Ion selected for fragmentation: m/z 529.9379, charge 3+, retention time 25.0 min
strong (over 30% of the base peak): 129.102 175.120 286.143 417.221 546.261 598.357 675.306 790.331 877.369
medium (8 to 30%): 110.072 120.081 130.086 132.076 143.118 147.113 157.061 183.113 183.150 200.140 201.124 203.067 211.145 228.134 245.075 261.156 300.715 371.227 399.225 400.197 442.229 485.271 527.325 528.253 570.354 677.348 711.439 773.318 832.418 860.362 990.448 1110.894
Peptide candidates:
- AKLDGILSDEENQR: secure
Chemical formula: C65H110N20O26
Precursor mass error: +1.2 ppm
Cleavages seen: 9 of 13
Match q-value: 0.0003
Protein match: N-acetyltransferase domain-containing protein (SMACR_04641, A0A8S8ZBM8)
Assigned peaks:
y1: 175.12
y3: 417.22
y4: 546.26
y5: 675.31
y6: 790.33
y7: 877.37
y8: 990.45
b2: 200.14
b5: 485.27
b6: 598.36
b7: 711.44
y3-NH3: 400.20
y4-H2O: 528.25
y6-NH3: 773.32
b2-NH3: 183.11
internal-LS: 201.12
internal-SD: 203.07
internal-DE: 245.08
internal-GILS: 371.23
internal-LDGI: 399.23

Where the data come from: The sample originates from Sordaria macrospora. The sample: genotype: wild type; medium: SWG medium. Digest: trypsin. Spectra were acquired by HCD fragmentation; the instrument was Q Exactive HF.